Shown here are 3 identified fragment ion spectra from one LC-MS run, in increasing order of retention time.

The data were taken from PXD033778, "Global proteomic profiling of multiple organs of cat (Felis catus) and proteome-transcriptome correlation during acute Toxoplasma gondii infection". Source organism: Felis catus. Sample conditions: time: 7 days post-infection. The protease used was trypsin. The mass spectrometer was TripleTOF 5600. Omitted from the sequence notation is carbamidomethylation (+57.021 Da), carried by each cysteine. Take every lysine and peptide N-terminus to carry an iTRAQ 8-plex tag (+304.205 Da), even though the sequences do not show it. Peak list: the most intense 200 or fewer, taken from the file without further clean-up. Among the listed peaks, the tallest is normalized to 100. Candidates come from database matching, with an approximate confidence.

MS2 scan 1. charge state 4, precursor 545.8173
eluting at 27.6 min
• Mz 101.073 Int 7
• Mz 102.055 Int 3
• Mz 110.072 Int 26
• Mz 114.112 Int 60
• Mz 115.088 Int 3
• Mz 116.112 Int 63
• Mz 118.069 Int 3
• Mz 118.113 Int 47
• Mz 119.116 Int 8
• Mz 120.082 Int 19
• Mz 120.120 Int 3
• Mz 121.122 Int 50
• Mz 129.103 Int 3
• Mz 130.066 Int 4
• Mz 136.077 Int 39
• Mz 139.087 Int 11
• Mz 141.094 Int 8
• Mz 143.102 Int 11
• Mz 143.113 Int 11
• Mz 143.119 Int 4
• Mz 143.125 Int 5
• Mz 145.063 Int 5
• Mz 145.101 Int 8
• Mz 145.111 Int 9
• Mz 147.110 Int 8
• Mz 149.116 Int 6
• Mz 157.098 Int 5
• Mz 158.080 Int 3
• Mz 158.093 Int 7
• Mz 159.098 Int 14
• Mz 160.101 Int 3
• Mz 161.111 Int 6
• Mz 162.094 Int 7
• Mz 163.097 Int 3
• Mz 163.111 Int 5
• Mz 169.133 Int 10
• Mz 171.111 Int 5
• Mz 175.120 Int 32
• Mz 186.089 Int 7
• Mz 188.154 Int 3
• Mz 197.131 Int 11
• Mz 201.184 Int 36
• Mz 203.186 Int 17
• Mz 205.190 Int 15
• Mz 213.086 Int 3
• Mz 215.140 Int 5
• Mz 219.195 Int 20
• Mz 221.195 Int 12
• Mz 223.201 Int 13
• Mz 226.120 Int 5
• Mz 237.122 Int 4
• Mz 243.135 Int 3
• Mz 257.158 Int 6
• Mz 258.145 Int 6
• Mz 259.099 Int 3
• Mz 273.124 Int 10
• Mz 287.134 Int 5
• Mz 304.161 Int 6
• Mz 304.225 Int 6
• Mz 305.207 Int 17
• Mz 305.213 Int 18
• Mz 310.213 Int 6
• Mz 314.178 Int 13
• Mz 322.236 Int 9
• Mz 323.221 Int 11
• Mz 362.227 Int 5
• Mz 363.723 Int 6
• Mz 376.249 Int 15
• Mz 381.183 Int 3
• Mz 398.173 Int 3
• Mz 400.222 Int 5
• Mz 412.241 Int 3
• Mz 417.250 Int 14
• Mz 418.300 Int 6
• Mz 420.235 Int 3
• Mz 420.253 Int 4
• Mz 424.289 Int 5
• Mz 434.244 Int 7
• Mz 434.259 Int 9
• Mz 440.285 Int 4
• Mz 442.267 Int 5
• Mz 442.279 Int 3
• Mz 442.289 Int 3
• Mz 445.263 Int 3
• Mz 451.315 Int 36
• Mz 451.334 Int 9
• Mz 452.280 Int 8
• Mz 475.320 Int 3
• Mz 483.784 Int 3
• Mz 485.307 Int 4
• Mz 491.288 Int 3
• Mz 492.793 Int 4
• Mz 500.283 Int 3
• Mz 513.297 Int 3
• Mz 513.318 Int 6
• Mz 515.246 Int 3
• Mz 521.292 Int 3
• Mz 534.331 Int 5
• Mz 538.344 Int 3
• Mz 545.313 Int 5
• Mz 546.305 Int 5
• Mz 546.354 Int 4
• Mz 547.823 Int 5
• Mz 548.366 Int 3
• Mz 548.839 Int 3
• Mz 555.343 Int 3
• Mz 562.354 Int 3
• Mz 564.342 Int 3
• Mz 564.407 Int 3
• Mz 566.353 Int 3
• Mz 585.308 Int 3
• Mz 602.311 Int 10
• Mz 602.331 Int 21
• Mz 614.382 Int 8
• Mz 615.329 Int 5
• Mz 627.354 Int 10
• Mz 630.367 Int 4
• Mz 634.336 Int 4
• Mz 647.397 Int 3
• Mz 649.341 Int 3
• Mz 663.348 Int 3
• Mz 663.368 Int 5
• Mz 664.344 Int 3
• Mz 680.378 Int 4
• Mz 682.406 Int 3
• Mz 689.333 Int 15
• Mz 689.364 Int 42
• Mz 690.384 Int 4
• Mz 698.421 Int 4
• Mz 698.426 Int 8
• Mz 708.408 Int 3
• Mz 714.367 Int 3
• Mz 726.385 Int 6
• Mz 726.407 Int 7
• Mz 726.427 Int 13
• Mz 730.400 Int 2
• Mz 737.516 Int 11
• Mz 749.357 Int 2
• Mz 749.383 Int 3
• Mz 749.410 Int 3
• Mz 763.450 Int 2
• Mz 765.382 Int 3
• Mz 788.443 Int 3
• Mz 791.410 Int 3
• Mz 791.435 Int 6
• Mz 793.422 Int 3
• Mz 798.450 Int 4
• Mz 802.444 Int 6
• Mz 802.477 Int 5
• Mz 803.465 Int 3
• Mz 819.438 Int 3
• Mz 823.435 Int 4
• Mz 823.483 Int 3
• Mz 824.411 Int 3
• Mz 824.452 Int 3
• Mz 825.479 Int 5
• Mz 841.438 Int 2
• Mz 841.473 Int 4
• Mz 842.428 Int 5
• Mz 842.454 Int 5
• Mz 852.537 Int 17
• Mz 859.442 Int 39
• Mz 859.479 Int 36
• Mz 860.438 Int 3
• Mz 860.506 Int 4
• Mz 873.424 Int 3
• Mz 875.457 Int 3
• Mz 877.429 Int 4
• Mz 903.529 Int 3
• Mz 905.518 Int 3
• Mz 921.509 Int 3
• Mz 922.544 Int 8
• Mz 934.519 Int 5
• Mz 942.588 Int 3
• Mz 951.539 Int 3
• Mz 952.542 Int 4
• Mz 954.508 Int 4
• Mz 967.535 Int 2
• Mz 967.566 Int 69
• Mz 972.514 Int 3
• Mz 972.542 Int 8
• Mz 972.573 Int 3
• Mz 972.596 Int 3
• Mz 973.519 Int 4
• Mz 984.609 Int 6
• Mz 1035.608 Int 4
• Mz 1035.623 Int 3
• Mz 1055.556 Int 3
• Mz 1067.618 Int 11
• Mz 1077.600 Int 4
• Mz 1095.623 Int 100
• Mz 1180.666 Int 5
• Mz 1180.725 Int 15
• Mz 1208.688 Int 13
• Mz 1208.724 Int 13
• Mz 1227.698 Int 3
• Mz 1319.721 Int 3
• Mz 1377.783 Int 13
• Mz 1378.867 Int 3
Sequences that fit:
  KDDQILGLSGQLER (confident, 99%)
Bonds covered: 12 of 13
Source protein: TBC1 domain family member 2B (KCNQ2, A0ABI7ZAA3)
Identified fragments:
175.120,y1
304.161,y2
417.250,y3
602.331,y5
689.364,y6
802.444,y7
859.479,y8
972.542,y9
737.516,b1
852.537,b2
967.566,b3
1095.623,b4
1208.724,b5
158.093,y1-NH3
287.134,y2-NH3
400.222,y3-NH3
585.308,y5-NH3
842.428,y8-NH3
1067.618,y10-H2O
1077.600,b4-H2O
1180.725,a5
258.145,int(GLS)
102.055,immonium E
305.213,whole tag
114.112,reporter ion
116.112,reporter ion
118.113,reporter ion
119.116,reporter ion
120.120,reporter ion
121.122,reporter ion

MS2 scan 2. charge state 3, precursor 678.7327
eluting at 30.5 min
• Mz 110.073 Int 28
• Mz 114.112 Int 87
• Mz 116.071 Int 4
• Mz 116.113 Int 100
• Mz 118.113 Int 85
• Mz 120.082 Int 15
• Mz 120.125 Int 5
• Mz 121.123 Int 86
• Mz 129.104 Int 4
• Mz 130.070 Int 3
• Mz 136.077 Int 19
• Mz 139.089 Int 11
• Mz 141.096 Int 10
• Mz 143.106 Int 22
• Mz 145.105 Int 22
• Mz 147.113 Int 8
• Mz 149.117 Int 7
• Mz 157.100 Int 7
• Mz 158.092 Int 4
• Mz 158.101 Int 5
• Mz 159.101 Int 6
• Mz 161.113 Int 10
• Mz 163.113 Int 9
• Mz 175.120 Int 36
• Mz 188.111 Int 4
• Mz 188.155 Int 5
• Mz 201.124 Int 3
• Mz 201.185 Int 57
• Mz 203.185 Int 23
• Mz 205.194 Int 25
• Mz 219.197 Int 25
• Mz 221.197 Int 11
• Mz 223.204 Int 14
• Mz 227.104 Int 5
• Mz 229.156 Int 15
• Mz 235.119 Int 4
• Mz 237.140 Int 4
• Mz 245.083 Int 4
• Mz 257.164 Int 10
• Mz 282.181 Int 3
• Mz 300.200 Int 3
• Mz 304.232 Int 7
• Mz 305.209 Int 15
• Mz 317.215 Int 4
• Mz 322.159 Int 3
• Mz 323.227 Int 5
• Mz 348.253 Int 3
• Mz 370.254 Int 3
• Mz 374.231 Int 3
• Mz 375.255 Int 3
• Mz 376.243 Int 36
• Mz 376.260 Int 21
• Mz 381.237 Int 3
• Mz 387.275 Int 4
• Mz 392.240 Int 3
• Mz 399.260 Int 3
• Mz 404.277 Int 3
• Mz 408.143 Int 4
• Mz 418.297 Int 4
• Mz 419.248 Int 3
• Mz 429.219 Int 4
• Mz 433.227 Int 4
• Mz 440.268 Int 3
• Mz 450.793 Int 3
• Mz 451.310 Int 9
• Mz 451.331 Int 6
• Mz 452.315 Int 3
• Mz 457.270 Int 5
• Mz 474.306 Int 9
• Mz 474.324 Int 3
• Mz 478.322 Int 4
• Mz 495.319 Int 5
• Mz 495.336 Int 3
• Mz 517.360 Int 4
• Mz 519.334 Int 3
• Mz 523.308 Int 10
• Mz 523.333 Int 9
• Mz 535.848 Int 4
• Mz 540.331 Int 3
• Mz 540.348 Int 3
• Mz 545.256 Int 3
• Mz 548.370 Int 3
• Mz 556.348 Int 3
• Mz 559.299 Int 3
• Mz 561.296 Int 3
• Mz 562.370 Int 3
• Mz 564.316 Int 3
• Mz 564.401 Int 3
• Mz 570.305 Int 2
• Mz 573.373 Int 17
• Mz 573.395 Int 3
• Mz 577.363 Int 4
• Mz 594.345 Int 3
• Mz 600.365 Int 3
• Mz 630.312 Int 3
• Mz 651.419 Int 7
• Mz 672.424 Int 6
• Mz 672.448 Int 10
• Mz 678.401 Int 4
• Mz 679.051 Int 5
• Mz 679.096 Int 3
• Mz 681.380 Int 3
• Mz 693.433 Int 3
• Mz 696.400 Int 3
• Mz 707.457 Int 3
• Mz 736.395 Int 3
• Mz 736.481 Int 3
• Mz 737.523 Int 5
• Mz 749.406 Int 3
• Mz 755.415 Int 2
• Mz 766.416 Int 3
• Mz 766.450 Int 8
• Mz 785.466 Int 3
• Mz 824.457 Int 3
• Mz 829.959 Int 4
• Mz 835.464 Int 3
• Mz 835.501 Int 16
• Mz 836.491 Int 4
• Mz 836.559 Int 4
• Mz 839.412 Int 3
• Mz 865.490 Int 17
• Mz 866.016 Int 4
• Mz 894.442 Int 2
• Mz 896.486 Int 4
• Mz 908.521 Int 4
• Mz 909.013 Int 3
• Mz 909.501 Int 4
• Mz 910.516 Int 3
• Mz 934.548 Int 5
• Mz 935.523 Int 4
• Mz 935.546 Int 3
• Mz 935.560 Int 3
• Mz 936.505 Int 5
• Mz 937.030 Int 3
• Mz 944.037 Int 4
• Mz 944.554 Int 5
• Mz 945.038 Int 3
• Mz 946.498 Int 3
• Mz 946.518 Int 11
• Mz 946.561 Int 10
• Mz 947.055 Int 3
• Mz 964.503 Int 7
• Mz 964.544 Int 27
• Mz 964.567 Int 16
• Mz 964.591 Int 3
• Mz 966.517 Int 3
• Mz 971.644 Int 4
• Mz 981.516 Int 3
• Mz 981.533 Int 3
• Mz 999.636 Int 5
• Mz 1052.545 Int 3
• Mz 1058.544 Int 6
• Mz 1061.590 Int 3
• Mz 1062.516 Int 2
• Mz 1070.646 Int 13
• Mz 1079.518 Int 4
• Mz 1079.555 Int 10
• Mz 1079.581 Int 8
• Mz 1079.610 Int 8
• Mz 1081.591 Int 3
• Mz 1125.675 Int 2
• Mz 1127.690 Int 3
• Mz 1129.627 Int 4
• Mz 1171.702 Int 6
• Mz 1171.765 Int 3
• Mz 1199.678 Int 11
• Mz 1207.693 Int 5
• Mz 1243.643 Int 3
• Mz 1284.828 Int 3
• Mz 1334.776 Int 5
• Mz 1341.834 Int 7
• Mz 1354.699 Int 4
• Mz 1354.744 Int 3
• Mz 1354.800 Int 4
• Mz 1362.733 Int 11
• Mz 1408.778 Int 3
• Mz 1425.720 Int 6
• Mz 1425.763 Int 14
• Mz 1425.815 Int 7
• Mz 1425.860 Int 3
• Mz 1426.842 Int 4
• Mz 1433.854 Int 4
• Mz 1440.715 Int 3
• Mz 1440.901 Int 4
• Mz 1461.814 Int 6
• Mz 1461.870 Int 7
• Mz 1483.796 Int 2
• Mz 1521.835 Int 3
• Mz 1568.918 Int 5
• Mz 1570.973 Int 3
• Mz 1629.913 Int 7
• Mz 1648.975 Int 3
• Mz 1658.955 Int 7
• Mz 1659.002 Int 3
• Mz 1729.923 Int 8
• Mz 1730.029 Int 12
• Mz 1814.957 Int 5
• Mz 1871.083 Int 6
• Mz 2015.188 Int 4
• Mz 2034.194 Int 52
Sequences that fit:
  AFKDEYVVSLVR (confident, 99%)
Bonds covered: 10 of 11
Identified fragments:
175.120,y1
387.275,y3
474.306,y4
573.373,y5
672.448,y6
835.501,y7
964.544,y8
1079.581,y9
1658.955,y11
829.959,y11^2
376.243,b1
523.308,b2
478.322,b3^2
1070.646,b4
1199.678,b5
1362.733,b6
1461.814,b7
824.457,b9^2
158.092,y1-NH3
257.164,y2-NH3
457.270,y4-NH3
556.348,y5-NH3
946.518,y8-H2O
1629.913,b9-H2O
348.253,a1
495.319,a2
2034.194,prec
399.260,int(VVSL)
408.143,int(DEY)
136.077,immonium Y
114.112,reporter ion
116.113,reporter ion
118.113,reporter ion

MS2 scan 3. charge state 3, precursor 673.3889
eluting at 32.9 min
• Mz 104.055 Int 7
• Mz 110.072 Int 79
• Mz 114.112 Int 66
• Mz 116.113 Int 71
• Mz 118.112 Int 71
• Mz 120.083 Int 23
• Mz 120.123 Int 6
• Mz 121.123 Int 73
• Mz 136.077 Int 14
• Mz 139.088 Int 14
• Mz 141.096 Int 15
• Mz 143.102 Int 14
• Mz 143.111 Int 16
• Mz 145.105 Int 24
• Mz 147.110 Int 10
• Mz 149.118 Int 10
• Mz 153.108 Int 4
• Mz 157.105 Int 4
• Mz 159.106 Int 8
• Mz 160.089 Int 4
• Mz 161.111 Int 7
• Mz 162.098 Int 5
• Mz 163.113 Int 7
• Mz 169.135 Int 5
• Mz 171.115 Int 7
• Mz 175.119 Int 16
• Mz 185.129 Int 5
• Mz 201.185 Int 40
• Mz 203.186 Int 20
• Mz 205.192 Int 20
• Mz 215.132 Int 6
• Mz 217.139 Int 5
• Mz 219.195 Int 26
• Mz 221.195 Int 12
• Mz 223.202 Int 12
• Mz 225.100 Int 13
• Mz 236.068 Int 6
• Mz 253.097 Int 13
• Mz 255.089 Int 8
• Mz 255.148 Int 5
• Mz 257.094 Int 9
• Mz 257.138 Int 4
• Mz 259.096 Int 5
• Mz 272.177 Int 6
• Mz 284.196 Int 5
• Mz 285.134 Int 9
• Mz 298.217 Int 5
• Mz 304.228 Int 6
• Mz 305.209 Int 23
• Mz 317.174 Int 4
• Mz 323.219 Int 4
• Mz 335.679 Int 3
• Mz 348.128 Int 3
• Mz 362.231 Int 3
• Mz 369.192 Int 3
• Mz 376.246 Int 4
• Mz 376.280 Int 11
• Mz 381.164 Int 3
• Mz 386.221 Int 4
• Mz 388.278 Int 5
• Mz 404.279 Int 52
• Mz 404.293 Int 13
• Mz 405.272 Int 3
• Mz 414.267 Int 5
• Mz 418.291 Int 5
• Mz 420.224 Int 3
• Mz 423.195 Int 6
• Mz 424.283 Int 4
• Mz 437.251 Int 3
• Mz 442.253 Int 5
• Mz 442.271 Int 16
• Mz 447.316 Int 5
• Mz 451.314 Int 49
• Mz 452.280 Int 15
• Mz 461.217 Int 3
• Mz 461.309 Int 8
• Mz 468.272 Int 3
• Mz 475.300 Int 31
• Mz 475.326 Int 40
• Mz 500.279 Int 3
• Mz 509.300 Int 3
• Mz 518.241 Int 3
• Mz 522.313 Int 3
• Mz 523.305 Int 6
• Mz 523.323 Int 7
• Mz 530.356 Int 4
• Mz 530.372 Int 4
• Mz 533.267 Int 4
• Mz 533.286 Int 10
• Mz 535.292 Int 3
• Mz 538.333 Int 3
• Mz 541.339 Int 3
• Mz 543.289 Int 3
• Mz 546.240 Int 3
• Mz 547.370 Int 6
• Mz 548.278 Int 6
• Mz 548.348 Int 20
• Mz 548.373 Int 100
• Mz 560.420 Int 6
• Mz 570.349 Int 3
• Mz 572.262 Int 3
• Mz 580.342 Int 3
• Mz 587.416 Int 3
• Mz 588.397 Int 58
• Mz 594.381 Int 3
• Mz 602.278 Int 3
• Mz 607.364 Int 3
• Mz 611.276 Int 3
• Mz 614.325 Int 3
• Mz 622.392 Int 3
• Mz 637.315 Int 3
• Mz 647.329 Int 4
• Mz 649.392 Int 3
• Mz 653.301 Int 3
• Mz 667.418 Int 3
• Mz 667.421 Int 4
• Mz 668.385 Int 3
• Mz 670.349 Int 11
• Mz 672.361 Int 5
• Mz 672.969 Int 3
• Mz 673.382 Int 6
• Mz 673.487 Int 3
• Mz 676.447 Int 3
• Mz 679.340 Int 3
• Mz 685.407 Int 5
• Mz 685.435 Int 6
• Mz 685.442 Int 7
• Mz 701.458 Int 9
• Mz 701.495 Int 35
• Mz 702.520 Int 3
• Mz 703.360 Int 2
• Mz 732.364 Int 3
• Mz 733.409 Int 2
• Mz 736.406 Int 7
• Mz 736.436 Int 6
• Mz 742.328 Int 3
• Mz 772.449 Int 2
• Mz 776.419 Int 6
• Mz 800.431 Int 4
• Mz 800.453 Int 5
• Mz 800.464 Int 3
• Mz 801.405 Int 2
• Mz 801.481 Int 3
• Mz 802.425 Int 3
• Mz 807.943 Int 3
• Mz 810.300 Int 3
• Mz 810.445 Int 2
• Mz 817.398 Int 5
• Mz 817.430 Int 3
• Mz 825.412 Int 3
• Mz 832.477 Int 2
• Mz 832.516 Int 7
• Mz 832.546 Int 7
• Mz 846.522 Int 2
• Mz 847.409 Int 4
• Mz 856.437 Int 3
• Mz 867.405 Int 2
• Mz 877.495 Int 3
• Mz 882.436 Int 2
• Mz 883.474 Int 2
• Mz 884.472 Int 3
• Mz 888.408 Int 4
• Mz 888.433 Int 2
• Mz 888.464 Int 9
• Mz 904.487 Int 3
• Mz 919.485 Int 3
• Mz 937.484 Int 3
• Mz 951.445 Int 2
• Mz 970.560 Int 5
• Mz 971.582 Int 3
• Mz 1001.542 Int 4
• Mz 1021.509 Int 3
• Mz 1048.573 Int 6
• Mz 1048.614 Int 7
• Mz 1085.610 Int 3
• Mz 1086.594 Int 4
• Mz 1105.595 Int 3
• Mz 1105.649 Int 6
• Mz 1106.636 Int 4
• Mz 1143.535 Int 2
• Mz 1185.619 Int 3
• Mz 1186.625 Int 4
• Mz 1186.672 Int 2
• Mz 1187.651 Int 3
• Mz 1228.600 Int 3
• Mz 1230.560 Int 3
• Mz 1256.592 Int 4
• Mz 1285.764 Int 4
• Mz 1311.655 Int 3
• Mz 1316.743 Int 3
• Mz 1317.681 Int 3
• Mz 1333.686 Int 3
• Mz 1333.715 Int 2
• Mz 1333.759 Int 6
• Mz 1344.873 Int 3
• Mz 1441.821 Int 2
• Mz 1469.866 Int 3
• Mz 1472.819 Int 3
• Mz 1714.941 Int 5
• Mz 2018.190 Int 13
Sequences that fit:
  VALLMTDGIDHPK (confident, 99%)
Bonds covered: 11 of 12
Source protein: Collagen type XXVIII alpha 1 chain (COL28A1, A0ABI7WG28)
Identified fragments:
451.314,y1
548.373,y2
685.435,y3
800.453,y4
970.560,y6
1085.610,y7
543.289,y7^2
1186.625,y8
1317.681,y9
807.943,y12^2
404.279,b1
475.326,b2
588.397,b3
701.495,b4
832.516,b5
1048.614,b7
1333.759,b10
667.418,y3-H2O
376.280,a1
447.316,a2
673.487,a4
104.055,immonium M
110.072,immonium H
114.112,reporter ion
116.113,reporter ion
118.112,reporter ion
120.123,reporter ion
121.123,reporter ion